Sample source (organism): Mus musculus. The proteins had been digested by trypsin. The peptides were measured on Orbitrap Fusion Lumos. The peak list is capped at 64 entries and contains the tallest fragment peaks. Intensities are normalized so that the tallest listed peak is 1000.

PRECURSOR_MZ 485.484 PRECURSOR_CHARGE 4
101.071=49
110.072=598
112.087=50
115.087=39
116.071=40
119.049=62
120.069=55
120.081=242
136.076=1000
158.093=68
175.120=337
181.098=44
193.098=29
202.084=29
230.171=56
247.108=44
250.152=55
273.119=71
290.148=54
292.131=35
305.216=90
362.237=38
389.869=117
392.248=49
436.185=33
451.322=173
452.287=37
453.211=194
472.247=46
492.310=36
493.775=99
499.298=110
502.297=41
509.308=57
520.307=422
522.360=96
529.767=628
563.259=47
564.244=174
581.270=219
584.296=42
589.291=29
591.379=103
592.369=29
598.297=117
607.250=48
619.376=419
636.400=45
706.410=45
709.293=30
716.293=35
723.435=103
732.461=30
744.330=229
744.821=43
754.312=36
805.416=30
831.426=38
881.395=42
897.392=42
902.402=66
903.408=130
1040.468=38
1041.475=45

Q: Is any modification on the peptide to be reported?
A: Yes, specifically a TMTpro tag on the N-terminus.

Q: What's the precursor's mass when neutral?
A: Subtract 1.00728 from the m/z and multiply the result by 4: 1937.907 Da.

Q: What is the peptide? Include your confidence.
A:
1) [+304.2071]-FGYRDDHYQYDR (99%)

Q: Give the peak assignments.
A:
| m/z | ion |
|---|---|
| 175.120 | y1 |
| 290.148 | y2 |
| 453.211 | y3 |
| 581.270 | y4 |
| 744.330 | y5 |
| 881.395 | y6 |
| 452.287 | b1 |
| 509.308 | b2 |
| 529.767 | b6(2+) |
| 598.297 | b7(2+) |
| 158.093 | y1-NH3 |
| 273.119 | y2-NH3 |
| 436.185 | y3-NH3 |
| 563.259 | y4-H2O |
| 564.244 | y4-NH3 |
| 589.291 | b7-H2O(2+) |
| 292.131 | int. YQ |
| 101.071 | imm(Q) |
| 110.072 | imm(H) |
| 112.087 | imm(R-NH3) |
| 120.081 | imm(F) |
| 136.076 | imm(Y) |
| 305.216 | tag ion |
Looks chimeric with: [+304.2071]-SQVISNAK[+304.2071] (3+, m/z 485.63): y1 451.322, b2 520.307, y2 522.360, b3 619.376, y3 636.400, y4 723.435, b4 732.461